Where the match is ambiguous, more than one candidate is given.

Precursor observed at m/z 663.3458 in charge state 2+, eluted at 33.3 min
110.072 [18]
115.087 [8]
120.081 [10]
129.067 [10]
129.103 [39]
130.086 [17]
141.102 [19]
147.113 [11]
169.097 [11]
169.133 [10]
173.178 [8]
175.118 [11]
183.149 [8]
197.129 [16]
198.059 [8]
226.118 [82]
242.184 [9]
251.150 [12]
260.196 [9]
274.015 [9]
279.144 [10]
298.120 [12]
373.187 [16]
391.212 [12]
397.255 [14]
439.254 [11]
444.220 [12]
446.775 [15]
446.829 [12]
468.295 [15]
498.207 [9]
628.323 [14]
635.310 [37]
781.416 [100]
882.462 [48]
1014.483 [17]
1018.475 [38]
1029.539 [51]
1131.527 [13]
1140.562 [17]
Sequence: APQFTPSEAHLK [almost certain]
Molecular formula: C60H92N16O18 | Error: -0.4 ppm | Cleavages seen: 8 of 11 | Protein: Histone-lysine N-methyltransferase 2B (KMT2B, Q9UMN6) | Organism: Homo sapiens | Measured neutral mass: 1324.677 Da
Explained peaks: 147.113 y1, 260.196 y2, 397.255 y3, 468.295 y4, 781.416 y7, 391.212 y7++, 882.462 y8, 1029.539 y9, 169.097 b2, 444.220 b4, 129.103 y1-H2O, 130.086 y1-NH3, 242.184 y2-H2O, 1140.562 y10-NH3, 279.144 b3-H2O, 141.102 a2, 226.118 PQ internal, 251.150 HL internal, 373.187 PQF internal, 635.310 PSEAHL internal, 110.072 Imm-H, 120.081 Imm-F

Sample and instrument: The analysed material came from Homo sapiens. The sample was digested using trypsin. Note that fragmentation was by HCD.